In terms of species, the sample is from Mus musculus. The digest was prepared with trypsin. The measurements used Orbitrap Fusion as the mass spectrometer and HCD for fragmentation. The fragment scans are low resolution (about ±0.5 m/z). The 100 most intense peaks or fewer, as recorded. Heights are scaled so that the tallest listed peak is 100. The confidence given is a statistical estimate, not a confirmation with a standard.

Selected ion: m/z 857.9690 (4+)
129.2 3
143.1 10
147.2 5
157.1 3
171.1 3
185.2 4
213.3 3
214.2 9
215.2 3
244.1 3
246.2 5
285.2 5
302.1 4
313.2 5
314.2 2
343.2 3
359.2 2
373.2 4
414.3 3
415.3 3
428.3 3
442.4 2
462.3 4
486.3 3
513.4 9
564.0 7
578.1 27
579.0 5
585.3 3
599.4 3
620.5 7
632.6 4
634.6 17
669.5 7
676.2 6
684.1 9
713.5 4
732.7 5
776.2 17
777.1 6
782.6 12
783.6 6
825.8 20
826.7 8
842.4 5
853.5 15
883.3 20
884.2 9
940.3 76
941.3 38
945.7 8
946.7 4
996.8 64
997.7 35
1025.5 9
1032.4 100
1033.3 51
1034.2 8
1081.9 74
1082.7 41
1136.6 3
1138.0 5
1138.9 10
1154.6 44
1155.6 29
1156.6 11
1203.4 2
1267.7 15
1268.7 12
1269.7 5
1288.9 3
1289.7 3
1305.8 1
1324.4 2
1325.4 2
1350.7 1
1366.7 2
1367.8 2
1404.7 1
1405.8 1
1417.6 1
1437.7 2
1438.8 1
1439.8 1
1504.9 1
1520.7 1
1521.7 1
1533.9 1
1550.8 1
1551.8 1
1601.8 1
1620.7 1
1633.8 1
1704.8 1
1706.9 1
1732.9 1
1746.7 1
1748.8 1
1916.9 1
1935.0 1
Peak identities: y1 +K (147.2), y2 +V (246.2), y3 +L (359.2), y4 +C (462.3), y11(2+) (632.6), y12 +S (1350.7), y15(2+) +VSL (825.8), y18(2+) +IND (996.8), y19(2+) +A (1032.4), y20(2+) +V (1081.9), y24(2+) (1288.9), y25(2+) +A (1324.4), b2 +AA (143.1), b3 +A (214.2), b4 +V (313.2), b5 +D (428.3), b7 +KL (669.5), b8 +L (782.6), b9 +A (853.5), b11 +GD (1025.5), b11(2+) (513.4), b12 +E (1154.6), b12(2+) (578.1), b13 +I (1267.7), b13(2+) (634.6), b14 +V (1366.7), b14(2+) (684.1), y1-H2O (129.2), b12-H2O (1136.6), a4 (285.2), b16(2+) or y14(2+) (776.2), y16(2+) or y25(3+) (883.3), b19(2+) or y17(2+) (940.3), b8+i (783.6), b12+i (1155.6), b13+i (1268.7), b14+i (1367.8)
Best candidate: AAAVDKLLAGDEIVAINDVSLSGFRQEAICLVK
Match probability: 99%
Monoisotopic mass: 3427.8385 Da
Precursor mass error: +2.4 ppm
Explained intensity: 65%
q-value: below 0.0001
Protein: Protein Shroom2 (Shroom2, A2ALU4)
Species: Mus musculus
Residues whose order the peaks leave open: K6-L7, G10-D11, I16-D18, V19-L21, G23-I29